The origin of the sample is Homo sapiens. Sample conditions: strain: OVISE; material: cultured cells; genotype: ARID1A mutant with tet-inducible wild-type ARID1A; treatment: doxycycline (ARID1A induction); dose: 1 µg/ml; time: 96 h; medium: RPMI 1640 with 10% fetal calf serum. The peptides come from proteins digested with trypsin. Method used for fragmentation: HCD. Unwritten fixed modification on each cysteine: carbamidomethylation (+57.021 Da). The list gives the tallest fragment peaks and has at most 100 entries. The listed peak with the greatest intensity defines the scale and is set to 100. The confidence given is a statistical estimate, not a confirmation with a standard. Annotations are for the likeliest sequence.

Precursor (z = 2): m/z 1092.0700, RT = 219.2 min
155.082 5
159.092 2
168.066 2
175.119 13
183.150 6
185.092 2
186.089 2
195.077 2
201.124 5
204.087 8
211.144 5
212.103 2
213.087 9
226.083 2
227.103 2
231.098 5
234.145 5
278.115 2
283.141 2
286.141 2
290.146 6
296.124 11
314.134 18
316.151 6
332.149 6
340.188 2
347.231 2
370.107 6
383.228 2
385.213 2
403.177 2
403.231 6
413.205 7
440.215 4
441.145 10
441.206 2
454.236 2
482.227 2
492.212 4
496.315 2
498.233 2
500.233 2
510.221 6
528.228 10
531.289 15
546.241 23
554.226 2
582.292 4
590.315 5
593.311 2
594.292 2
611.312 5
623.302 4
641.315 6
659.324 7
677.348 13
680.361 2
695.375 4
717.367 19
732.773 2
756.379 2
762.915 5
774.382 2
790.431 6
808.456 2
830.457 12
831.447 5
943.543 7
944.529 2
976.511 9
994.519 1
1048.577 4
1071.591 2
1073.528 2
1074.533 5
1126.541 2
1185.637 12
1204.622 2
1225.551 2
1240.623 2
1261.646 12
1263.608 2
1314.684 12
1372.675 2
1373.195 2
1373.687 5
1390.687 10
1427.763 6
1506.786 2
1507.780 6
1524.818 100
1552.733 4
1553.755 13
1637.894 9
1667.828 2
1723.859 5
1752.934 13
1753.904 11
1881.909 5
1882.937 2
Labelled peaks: y12 (1524.82); b5 (546.24); y5 (717.37); b3-H2O (314.13); y4 (531.29); y14 (1752.93); y1 (175.12); y6 (830.46); y9 (1185.64); y10 (1314.68); b5-H2O (528.23); b2-H2O (213.09); y13 (1637.89); b6 (659.32); y7 (943.54); b4-H2O (413.21); b6-H2O (641.32); y11 (1427.76); y3 (403.23); int TVD (316.15); b3 (332.15); y12-NH3 (1507.78); y2 (290.15); int LP-CO (183.15); int LP (211.14); y12++ (762.92); b2 (231.10); int TV (201.12); int PIENQL (695.38); int PIENQ (582.29); y8 (1071.59); b11 (1240.62); Imm-W (159.09); b7 (756.38); int PIE (340.19)
Best candidate: (+42.01)-TSTVDLPIENQLLWQIDR - secure, 99%
Theoretical neutral mass: 2182.1270 Da
Error: -0.7 ppm
Matched intensity: 59%
Order not shown by the fragments: T1-S2